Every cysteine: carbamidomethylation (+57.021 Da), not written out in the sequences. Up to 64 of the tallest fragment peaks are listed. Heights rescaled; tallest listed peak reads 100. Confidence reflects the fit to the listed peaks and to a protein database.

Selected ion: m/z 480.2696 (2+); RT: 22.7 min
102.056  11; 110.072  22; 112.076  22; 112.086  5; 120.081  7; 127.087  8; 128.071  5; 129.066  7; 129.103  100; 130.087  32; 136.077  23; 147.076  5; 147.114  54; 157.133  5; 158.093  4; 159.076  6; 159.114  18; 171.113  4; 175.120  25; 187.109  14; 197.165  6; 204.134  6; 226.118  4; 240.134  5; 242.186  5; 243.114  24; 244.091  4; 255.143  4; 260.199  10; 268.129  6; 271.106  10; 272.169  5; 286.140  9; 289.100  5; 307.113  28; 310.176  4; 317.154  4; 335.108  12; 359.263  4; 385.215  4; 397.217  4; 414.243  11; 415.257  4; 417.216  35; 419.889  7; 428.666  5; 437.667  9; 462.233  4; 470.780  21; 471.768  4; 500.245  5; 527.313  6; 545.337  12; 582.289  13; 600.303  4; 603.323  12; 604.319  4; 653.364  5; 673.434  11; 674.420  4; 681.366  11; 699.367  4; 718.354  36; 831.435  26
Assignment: KLDNSNLR (confidence 0.90)
Modified residues: none | Theoretical neutral mass: 958.5196 Da | Matched intensity: 15% | Order not fixed by the main ion series: N4-L7
Fragment annotation:
- imm R-17, 112.086
- y1-17, 158.093
- y1, 175.120
- b2, 242.186
- y3-17, 385.215
- y5, 603.323
- y6, 718.354
- y7, 831.435

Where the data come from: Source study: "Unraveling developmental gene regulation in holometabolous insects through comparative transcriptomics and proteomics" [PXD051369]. Organism(s): Bombyx mori. The sample: material: whole animal; time: egg, freshly laid (white); stage: egg. The digest was prepared with trypsin. Spectra were acquired by HCD fragmentation; the instrument was Orbitrap Exploris 480.